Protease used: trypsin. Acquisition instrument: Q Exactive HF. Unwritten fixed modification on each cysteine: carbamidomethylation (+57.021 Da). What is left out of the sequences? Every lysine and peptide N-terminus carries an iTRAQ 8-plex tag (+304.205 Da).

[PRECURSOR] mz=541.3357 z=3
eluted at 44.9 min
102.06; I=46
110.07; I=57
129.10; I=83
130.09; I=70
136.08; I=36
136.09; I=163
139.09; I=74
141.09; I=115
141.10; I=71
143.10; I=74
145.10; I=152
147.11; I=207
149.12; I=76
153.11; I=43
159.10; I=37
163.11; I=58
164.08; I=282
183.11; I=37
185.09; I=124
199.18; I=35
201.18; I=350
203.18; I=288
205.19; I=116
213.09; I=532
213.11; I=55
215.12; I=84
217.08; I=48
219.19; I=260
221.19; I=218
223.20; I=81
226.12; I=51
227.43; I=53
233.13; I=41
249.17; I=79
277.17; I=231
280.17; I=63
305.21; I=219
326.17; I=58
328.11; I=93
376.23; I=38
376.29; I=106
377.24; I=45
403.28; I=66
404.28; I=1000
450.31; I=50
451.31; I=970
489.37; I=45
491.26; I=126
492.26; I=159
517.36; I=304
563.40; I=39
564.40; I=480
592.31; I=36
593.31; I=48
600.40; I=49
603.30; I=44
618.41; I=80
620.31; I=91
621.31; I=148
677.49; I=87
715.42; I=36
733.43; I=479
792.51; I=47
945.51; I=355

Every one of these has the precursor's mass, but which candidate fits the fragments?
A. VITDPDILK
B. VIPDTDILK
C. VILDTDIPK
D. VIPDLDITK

A fits best.

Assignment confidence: high
Fragment ions: 451.31 -> y1, 564.40 -> y2, 677.49 -> y3, 792.51 -> y4, 404.28 -> b1, 517.36 -> b2, 618.41 -> b3, 733.43 -> b4, 945.51 -> b6, 600.40 -> b3-H2O, 715.42 -> b4-H2O, 376.29 -> a1, 489.37 -> a2, 185.09 -> internal DP-CO, 213.09 -> internal DP, 217.08 -> internal TD, 328.11 -> internal DPD, 305.21 -> whole tag